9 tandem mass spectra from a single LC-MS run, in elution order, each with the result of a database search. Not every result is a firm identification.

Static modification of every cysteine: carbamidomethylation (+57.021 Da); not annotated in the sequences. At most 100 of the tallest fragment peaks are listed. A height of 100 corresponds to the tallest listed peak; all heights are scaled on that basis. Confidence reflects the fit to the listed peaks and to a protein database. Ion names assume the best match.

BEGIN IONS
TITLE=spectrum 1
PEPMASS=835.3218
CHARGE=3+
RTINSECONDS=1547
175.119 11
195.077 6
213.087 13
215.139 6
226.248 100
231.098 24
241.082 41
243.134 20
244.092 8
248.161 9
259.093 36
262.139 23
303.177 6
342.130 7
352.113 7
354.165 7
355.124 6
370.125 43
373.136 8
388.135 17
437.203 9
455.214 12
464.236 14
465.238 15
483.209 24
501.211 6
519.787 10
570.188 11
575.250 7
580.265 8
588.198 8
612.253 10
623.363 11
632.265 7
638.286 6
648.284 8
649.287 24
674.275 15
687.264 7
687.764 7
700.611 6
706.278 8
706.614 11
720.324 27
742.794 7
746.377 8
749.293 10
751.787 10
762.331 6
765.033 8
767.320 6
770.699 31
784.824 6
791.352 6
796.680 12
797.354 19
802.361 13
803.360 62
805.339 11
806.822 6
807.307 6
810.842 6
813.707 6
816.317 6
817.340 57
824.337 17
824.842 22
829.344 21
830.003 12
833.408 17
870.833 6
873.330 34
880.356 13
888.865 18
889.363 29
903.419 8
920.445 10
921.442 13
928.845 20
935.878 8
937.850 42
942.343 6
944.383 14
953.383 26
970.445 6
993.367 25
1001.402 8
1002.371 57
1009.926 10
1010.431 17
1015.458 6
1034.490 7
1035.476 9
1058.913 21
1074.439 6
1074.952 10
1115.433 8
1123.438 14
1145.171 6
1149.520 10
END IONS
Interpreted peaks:
y2+	262.14
y8+	1001.40
y11++	687.26
y12++	751.79
y13++	816.32
y15++	937.85
y17++	1058.91
y17+++	706.28
y18++	1123.44
y18+++	749.29
b2+	259.09
b3+	388.14
b4+	501.21
y6-H3PO4+	674.28
y7-H3PO4+	802.36
y8-H3PO4+	903.42
y11-H3PO4++	638.29
y13-H3PO4++	767.32
y13-H2O++	807.31
y14-H3PO4++	824.34
y15-H3PO4++	888.87
y15-H2O++	928.85
y16-H3PO4++	953.38
y16-H2O++	993.37
y17-H3PO4++	1009.93
y18-H3PO4++	1074.44
b2-H2O+	241.08
b3-H2O+	370.13
b4-H2O+	483.21
b5-H2O+	612.25
a2+	231.10
EEN-H2O internal	355.12
EEN internal	373.14
y11++ isotope	687.76
y17+++ isotope	706.61
y14-H3PO4++ isotope	824.84
y15-H3PO4++ isotope	889.36
y17-H3PO4++ isotope	1010.43
Possible peptides: {"EEELEENEEDQETKNS[Phospho]NDDK": "high, 98%"}
Bonds covered: 9 of 19 | Order not shown by the fragments: E6-N7, D10-E12, T13-D18, D19-K20

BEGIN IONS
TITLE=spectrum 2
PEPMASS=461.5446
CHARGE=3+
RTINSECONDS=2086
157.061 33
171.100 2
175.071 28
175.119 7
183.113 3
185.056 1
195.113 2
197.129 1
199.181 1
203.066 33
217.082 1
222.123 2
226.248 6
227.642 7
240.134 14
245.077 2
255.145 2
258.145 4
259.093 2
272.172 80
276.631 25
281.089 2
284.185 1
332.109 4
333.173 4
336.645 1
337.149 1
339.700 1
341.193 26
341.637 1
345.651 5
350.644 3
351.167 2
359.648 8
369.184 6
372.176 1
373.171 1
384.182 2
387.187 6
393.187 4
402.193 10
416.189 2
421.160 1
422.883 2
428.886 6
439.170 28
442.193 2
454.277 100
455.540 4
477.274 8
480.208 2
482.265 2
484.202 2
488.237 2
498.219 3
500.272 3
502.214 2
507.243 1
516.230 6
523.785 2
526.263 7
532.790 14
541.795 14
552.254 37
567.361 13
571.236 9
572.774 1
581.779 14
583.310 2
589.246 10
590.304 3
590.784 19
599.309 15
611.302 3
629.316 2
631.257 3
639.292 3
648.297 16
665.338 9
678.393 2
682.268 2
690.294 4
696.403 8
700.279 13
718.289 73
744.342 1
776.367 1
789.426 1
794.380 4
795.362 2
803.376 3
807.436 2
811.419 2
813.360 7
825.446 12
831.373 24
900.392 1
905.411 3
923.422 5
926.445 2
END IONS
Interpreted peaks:
y1+	175.12
y2+	272.17
y3+	439.17
y4+	552.25
y4++	276.63
y5+	665.34
y5++	333.17
y6+	794.38
y7+	923.42
y8++	526.26
y9++	590.78
y10++	648.30
b2+	203.07
b3+	332.11
b5+	589.25
b6+	718.29
b6++	359.65
b7+	831.37
b7++	416.19
y2-NH3+	255.15
y3-H3PO4+	341.19
y3-H2O+	421.16
y3-H3PO4++	171.10
y4-H3PO4+	454.28
y4-H3PO4++	227.64
y5-H3PO4+	567.36
y5-H3PO4++	284.19
y6-H3PO4+	696.40
y6-H2O+	776.37
y7-H3PO4+	825.45
y7-H2O+	905.41
y8-H3PO4++	477.27
y9-H3PO4++	541.80
y9-H2O++	581.78
y10-H3PO4++	599.31
y10-H2O++	639.29
b2-H2O+	185.06
b4-H2O+	442.19
b5-H2O+	571.24
b6-H2O+	700.28
b6-H2O++	350.64
b7-H2O+	813.36
b8-H2O+	926.45
b9-H3PO4++	507.24
a2+	175.07
a6+	690.29
a7+	803.38
parent-H3PO4+++	428.89
parent-H2O+++	455.54
DE-CO internal	217.08
EK-H2O internal	240.13
DE internal	245.08
EK internal	258.15
EE internal	259.09
LS[Phospho] internal	281.09
EEI internal	372.18
DEK internal	373.17
EKE internal	387.19
KEEI internal	500.27
DEKE internal	502.21
EKEE internal	516.23
Possible peptides: {"SDEKEEILS[Phospho]PR": "high, 99%"}
Bonds covered: 10 of 10 | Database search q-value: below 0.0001 | Order not shown by the fragments: none

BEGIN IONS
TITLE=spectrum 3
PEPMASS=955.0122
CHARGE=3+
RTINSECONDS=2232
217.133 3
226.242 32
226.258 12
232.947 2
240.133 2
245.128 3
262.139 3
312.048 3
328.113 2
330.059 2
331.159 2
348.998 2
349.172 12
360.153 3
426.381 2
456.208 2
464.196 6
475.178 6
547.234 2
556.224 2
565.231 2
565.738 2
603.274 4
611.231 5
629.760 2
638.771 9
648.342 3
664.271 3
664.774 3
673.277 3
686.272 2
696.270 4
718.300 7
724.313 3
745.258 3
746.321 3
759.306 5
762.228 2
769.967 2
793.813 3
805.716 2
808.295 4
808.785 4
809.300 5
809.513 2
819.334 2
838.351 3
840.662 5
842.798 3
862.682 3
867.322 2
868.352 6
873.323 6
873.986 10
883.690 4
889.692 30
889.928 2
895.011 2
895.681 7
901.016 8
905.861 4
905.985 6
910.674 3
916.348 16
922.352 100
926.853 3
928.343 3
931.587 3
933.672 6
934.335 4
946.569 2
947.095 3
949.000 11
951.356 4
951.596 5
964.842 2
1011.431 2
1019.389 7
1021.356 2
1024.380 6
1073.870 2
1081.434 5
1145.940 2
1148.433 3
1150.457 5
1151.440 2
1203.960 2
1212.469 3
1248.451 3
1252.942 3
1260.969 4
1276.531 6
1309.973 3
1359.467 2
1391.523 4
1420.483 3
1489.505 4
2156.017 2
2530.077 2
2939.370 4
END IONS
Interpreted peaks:
y2+	262.14
y3+	349.17
y4+	464.20
y5+	611.23
y6+	724.31
y7+	838.35
y10+	1081.43
y11+	1248.45
y13+	1420.48
y24+++	905.99
b2+	245.13
b3+	360.15
b4+	475.18
b5+	603.27
b6+	718.30
b9+	1019.39
b10+	1148.43
b11+	1276.53
b11++	638.77
b14++	808.30
y3-H2O+	331.16
y5-CH4SO+	547.23
y11-H3PO4+	1150.46
y14-H3PO4+	1489.51
y14-H3PO4++	745.26
y15-H3PO4++	809.30
y19-H3PO4++	1024.38
y21-H3PO4++	1145.94
y23-H3PO4++	1260.97
b11-H2O++	629.76
b12-H3PO4++	673.28
b14-H3PO4++	759.31
b15-H3PO4++	842.80
b19-H3PO4++	1021.36
b21-H3PO4++	1151.44
b24-H3PO4++	1309.97
a2+	217.13
parent-H3PO4+++	922.35
parent-CH4SO+++	933.67
parent-H2O+++	949.00
PDD internal	328.11
PDDK internal	456.21
Possible peptides: {"FPDDKDGEDEKS[Phospho]GDS[Phospho]GGENLM[Oxidation]DSDK": "high, 99%"}
Bonds covered: 18 of 24 | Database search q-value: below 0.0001 | Order not shown by the fragments: G7-D9, G13-D14, G16-E18, D24-K25

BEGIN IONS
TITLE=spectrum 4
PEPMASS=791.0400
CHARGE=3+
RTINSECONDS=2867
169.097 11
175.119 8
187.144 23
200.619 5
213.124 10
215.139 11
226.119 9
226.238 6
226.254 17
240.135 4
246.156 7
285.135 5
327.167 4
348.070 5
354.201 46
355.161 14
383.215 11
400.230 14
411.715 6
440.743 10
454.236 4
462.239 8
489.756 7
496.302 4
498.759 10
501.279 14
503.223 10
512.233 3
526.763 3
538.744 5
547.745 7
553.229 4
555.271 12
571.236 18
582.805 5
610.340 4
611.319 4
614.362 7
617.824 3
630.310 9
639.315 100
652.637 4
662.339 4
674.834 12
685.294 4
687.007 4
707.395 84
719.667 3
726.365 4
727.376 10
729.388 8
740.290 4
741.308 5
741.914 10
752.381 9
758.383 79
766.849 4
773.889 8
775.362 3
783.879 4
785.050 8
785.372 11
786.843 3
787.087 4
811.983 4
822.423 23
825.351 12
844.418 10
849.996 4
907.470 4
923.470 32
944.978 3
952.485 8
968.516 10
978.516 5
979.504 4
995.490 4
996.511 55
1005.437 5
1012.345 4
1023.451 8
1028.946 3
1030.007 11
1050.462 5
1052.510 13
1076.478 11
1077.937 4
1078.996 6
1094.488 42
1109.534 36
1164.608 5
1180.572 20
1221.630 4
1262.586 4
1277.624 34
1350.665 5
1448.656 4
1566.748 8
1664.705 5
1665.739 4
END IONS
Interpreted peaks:
y1+	175.12
y2+	246.16
y3+	383.22
y4+	496.30
y5+	610.34
y6+	707.40
y6++	354.20
y7+	822.42
y7++	411.72
y8+	923.47
y8++	462.24
y9+	1052.51
y9++	526.76
y10+	1109.53
y10++	555.27
y11+	1180.57
y12+	1277.62
y12++	639.32
y13++	674.83
y15++	773.89
y19++	995.49
y20++	1079.00
y20+++	719.67
b2+	215.14
b7+	825.35
b9+	1023.45
b9++	512.23
b10+	1094.49
b10++	547.75
b12+	1262.59
b14+	1448.66
b16+	1664.71
y12-H2O++	630.31
y20-H3PO4++	1030.01
b7-H3PO4+	727.38
b9-H2O+	1005.44
b9-H2O++	503.22
b10-H3PO4+	996.51
b10-H2O+	1076.48
b10-H3PO4++	498.76
b10-H2O++	538.74
b12-H3PO4+	1164.61
b12-H3PO4++	582.81
b13-H3PO4+	1221.63
b13-H3PO4++	611.32
b14-H3PO4+	1350.67
b15-H3PO4++	726.37
b16-H3PO4+	1566.75
b16-H3PO4++	783.88
a2+	187.14
parent-H3PO4+++	758.38
AP internal	169.10
PAG internal	226.12
APA internal	240.14
PAGE internal	355.16
PAGETD internal	571.24
Possible peptides: {"TLS[Phospho]TARDPTAPAGETDPNLHAR": "fairly high, 95%", "TLST[Phospho]ARDPTAPAGETDPNLHAR": "very low, 5%"}
These differ only in where the modification sits.
Bonds covered: 16 of 21 | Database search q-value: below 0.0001 | Order not shown by the fragments: T1-L2, T4-D7, P8-T9

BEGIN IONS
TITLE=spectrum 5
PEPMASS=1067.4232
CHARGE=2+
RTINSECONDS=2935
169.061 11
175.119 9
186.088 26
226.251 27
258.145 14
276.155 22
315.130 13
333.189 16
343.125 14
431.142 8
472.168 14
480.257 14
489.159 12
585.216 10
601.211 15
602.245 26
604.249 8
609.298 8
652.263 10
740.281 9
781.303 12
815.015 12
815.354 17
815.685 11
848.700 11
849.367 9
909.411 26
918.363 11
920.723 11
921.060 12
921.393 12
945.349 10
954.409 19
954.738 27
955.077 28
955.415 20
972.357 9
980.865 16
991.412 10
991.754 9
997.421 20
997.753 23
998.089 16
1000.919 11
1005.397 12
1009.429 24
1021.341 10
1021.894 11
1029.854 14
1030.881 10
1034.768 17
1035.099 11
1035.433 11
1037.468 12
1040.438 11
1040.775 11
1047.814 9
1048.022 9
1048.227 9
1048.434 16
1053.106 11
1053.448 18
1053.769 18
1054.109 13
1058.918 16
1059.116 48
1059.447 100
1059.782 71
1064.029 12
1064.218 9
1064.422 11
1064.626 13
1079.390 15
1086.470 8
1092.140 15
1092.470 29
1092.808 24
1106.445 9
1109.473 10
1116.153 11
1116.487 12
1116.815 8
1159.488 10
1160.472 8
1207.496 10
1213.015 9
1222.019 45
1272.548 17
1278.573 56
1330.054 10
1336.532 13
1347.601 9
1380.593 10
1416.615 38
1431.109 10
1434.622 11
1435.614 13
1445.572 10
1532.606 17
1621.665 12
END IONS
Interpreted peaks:
y1+	175.12
y3+	333.19
y4+	480.26
y5+	609.30
y8+	909.41
y9+	1037.47
y12+	1278.57
y13+	1445.57
y14+	1532.61
b5+	489.16
b6+	602.25
y13-H3PO4+	1347.60
y14-H3PO4+	1434.62
b6-NH3+	585.22
parent-NH3++	1058.92
y14-H3PO4+ isotope	1435.61
Possible peptides: {"DSDGNLSS[Phospho]PGSQGNEEFGTR": "high, 98%"}
Bonds covered: 10 of 19 | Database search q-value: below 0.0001 | Order not shown by the fragments: D1-N5, P9-S11, G13-E15, G18-T19

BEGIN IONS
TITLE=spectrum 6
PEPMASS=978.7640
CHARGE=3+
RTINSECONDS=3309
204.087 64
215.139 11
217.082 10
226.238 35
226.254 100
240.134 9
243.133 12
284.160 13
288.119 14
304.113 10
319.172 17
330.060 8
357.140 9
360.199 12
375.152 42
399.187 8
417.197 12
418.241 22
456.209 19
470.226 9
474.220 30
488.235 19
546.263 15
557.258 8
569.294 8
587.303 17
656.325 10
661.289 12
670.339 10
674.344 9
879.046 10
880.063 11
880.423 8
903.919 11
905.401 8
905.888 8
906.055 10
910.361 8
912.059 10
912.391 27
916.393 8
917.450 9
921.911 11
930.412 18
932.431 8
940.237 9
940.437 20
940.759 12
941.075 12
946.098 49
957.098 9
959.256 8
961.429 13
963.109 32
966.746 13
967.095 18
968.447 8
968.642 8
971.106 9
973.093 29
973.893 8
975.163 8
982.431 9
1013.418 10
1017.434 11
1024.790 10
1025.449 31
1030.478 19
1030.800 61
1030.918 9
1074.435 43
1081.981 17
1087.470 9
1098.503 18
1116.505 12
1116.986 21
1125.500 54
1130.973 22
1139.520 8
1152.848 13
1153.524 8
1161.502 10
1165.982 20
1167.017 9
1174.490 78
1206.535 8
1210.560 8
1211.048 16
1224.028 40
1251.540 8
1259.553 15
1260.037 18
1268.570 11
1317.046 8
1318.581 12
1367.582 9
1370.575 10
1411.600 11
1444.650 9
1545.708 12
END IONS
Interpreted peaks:
y3+	319.17
y4+	418.24
y16++	973.89
y17++	1030.92
y18++	1074.44
y19++	1130.97
y20++	1174.49
y21++	1224.03
y22++	1259.55
y23++	1317.05
y24++	1367.58
y24+++	912.06
b4+	417.20
b5+	488.24
b6+	587.30
b7+	674.34
y9-H3PO4+	1013.42
y12-H3PO4+	1370.58
y18-H3PO4++	1025.45
y19-H3PO4++	1081.98
y20-H3PO4++	1125.50
y20-NH3++	1165.98
y22-H3PO4++	1210.56
y24-H3PO4++	1318.58
b3-H2O+	284.16
b4-H2O+	399.19
b5-H2O+	470.23
b6-H2O+	569.29
b7-H2O+	656.33
b17-NH3++	903.92
parent-H3PO4+++	946.10
parent-NH3+++	973.09
TDA internal	288.12
STD internal	304.11
STDA internal	375.15
y24+++ isotope	912.39
Possible peptides: {"ISTDAVSISNQNHVEEVNS[Phospho]CHDVGSR": "high, 99%"}
Bonds covered: 11 of 25 | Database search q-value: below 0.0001 | Order not shown by the fragments: I1-S2, Q11-D22, G24-R26

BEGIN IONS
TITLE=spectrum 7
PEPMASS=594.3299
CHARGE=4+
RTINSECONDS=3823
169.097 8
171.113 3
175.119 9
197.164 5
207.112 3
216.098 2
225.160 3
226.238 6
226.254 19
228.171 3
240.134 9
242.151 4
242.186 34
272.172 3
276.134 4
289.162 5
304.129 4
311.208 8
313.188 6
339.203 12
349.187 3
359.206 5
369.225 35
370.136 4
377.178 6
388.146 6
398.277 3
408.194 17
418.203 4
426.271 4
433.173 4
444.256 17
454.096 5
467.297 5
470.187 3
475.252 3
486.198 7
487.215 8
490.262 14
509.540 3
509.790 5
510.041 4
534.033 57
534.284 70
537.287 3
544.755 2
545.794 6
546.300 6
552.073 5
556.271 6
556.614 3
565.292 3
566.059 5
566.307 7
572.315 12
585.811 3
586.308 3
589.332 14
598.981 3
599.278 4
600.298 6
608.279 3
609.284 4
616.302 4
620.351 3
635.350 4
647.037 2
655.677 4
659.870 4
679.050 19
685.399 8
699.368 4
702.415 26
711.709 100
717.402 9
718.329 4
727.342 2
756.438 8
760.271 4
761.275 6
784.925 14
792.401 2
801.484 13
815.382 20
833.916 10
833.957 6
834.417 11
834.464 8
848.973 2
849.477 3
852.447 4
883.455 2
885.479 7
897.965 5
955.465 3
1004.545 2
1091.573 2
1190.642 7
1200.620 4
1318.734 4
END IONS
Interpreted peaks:
y1+	175.12
y2+	272.17
y3+	369.23
y6+	718.33
y7+	815.38
y7++	408.19
y10++	565.29
y15++	833.92
y16++	897.97
y16+++	598.98
y18+++	655.68
y20+++	711.71
y20++++	534.03
y21++++	566.06
b2+	242.19
y6-H3PO4+	620.35
y7-H3PO4+	717.40
y7-H3PO4++	359.21
y15-H3PO4++	784.93
y16-H3PO4++	848.97
b2-NH3+	225.16
PAA internal	240.13
AAV internal	242.15
PAAV internal	339.20
PAAVK internal	467.30
y20++++ isotope	534.28
y21++++ isotope	566.31
y15++ isotope	834.42
y16-H3PO4++ isotope	849.48
Possible peptides: {"LKPAAVKPPEVDSVKPPAT[Phospho]PPR": "fairly high, 90%"}
Bonds covered: 11 of 21 | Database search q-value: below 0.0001 | Order not shown by the fragments: P3-A4, A5-V6, P8-D12, S13-K15, P17-T19

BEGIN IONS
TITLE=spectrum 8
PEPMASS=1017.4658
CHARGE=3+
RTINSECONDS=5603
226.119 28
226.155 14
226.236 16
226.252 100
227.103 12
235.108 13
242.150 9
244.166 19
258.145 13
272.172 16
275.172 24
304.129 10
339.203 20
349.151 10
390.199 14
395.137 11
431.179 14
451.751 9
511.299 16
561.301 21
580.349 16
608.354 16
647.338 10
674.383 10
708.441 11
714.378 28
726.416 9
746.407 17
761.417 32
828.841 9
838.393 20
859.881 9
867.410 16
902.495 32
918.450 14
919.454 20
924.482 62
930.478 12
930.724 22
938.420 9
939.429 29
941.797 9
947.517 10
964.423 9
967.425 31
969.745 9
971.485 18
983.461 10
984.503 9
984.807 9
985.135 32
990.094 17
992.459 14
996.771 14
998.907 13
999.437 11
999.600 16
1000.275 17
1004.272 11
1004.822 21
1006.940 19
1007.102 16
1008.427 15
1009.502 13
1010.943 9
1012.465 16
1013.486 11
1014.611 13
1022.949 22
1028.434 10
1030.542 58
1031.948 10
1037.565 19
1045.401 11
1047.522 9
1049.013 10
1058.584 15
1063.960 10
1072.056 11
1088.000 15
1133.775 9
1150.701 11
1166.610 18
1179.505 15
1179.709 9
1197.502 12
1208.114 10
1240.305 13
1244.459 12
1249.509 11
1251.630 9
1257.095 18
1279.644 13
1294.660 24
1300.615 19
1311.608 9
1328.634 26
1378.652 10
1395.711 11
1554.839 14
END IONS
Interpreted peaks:
y2+	272.17
y5+	561.30
y6+	674.38
y7+	761.42
y8+	924.48
y9+	1037.57
y10+	1166.61
y12+	1294.66
y13+	1395.71
y19++	1030.54
y24++	1328.63
y25+++	939.43
b2+	235.11
b3+	395.14
b10+	1244.46
b19++	1063.96
y20-H3PO4++	1072.06
y24-H3PO4++	1279.64
b18-NH3++	998.91
parent-H3PO4+++	984.81
Possible peptides: {"SFCGPNM[Oxidation]T[Phospho]PRPSNLTGAEIYSLSTTPR": "high, 99%"}
Bonds covered: 13 of 26 | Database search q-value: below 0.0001 | Order not shown by the fragments: S1-F2, G4-T8, P9-R10, P11-L14, G16-A17, S23-T25, P26-R27

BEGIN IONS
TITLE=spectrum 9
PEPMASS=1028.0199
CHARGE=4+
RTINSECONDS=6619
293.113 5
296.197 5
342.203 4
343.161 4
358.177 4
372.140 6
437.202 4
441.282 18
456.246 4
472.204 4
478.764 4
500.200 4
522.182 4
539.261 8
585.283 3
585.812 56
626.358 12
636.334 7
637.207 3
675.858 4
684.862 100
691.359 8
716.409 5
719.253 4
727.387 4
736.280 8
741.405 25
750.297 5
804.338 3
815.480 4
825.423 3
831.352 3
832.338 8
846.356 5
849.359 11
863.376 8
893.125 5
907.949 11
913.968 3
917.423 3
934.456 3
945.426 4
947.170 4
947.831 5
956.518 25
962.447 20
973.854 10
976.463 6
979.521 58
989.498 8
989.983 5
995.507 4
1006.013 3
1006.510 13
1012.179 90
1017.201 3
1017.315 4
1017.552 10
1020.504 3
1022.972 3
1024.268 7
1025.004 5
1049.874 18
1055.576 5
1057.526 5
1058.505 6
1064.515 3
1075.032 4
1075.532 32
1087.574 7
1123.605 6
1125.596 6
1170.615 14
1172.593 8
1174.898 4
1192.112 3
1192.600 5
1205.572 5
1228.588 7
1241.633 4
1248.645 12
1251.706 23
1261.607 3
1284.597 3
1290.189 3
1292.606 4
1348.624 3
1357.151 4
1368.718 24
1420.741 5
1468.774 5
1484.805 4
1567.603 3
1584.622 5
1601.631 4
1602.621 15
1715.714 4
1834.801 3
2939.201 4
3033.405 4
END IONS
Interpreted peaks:
y4+	539.26
y24+++	893.13
y27+++	1012.18
y28+++	1049.87
y29+++	1087.57
b6+	736.28
b7+	849.36
b8+	962.45
b9+	1075.53
b10+	1172.59
y4-H3PO4+	441.28
y13-H3PO4++	727.39
y21-H3PO4++	1123.61
y24-H3PO4++	1290.19
y27-H3PO4++	1468.77
b6-NH3+	719.25
b7-H2O+	831.35
b7-NH3+	832.34
b8-NH3+	945.43
b9-H2O+	1057.53
b9-NH3+	1058.51
a8+	934.46
DLL internal	342.20
NDL internal	343.16
PPY internal	358.18
NDLL internal	456.25
ENDL internal	472.20
DYEN internal	522.18
PPYPVH internal	691.36
Possible peptides: {"VDYENDLLLPPYPVHPPLSLGLDNNNGYLSHLPS[Phospho]KK": "low, 45%", "VDYENDLLLPPYPVHPPLSLGLDNNNGYLSHIPS[Phospho]KK": "low, 45%"}
I/L variants: identical fragment masses.

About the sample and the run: The sample was taken from Arabidopsis thaliana. Sample details: strain: Col-0; genotype: wild type; material: shoot; treatment: abscisic acid (ABA); dose: 50 µM; time: 90 min; extract: phosphopeptide enrichment (HAMMOC). The peptides result from digestion with trypsin. Fragmentation: HCD; instrument: Q Exactive.